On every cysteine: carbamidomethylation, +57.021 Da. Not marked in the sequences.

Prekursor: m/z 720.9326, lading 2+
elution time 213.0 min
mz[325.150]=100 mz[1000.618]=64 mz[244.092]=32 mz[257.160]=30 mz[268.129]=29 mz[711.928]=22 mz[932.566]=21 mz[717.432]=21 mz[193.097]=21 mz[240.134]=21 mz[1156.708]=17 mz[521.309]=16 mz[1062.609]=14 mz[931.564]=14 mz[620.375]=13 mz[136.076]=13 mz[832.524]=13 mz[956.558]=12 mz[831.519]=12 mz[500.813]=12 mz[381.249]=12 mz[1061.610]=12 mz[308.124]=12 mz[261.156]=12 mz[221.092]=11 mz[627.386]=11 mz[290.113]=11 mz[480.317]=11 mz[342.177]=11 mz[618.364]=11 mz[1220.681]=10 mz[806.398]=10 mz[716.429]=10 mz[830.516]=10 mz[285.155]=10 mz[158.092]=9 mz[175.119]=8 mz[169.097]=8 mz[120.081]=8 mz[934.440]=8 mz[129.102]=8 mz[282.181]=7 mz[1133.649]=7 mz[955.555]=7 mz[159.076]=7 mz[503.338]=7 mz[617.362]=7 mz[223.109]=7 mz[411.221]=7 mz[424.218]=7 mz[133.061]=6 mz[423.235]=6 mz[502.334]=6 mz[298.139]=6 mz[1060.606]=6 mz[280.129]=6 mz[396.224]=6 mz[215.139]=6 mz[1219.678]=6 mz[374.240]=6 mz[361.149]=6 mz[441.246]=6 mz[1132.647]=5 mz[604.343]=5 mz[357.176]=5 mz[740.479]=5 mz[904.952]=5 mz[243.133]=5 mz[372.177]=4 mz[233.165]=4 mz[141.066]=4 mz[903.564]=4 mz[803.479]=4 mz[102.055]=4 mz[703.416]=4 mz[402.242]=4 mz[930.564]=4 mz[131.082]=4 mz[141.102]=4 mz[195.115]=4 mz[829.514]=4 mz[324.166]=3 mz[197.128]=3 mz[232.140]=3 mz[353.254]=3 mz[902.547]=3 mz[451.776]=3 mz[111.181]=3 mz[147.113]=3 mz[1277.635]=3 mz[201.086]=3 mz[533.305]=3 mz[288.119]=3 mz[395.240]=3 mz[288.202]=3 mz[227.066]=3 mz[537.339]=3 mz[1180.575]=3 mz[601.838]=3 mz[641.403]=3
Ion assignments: no ion series assigned
Ranked matches: unassigned
Neutral mass: 1439.851 Da

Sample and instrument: Digestion enzyme: trypsin. MS2 spectra: HCD, acquired on Q Exactive.